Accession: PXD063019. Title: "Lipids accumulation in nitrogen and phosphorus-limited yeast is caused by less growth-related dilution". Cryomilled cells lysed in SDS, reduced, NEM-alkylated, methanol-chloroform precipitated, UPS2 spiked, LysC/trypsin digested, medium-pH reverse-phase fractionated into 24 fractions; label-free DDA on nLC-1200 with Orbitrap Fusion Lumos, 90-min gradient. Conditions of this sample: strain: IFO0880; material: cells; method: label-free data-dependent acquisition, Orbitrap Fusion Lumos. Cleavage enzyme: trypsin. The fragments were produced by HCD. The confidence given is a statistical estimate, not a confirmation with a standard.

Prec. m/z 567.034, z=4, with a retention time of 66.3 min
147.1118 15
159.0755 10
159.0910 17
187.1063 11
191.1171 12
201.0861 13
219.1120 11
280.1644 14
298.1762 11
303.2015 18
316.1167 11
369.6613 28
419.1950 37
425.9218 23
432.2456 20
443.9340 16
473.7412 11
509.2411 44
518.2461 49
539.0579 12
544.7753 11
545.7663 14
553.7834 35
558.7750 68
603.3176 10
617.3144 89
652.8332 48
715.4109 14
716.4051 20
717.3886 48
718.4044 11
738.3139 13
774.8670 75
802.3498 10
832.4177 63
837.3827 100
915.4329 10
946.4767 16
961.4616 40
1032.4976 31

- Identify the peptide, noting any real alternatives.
  REDAEHVPTVVAEDVWEGVK (prob. 99%)

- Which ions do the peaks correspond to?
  {"y1": 147.1118, "imm W": 159.0910, "AE internal": 201.0861, "VPT-H2O internal": 280.1644, "VPT internal": 298.1762, "y3": 303.2015, "b6²⁺": 369.6613, "b7²⁺": 419.1950, "y4": 432.2456, "b9-H2O²⁺": 509.2411, "b9²⁺": 518.2461, "b10-H2O²⁺": 558.7750, "b11²⁺": 617.3144, "b12²⁺": 652.8332, "y6": 717.3886, "b6": 738.3139, "b14²⁺": 774.8670, "y7": 832.4177, "b7": 837.3827, "y8": 961.4616, "y9": 1032.4976}

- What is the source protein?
  HAD-like domain-containing protein (AAT19DRAFT_14572, A0A2T0A8A2, Rhodotorula toruloides), residues 369 to 388; the same sequence is also encoded elsewhere (other genes: 2).

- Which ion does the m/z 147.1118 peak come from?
  m/z: 147.1118 | Ion: y1 | Description: the last residue (K), charge 1+

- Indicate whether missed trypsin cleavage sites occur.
  1 missed, following R1.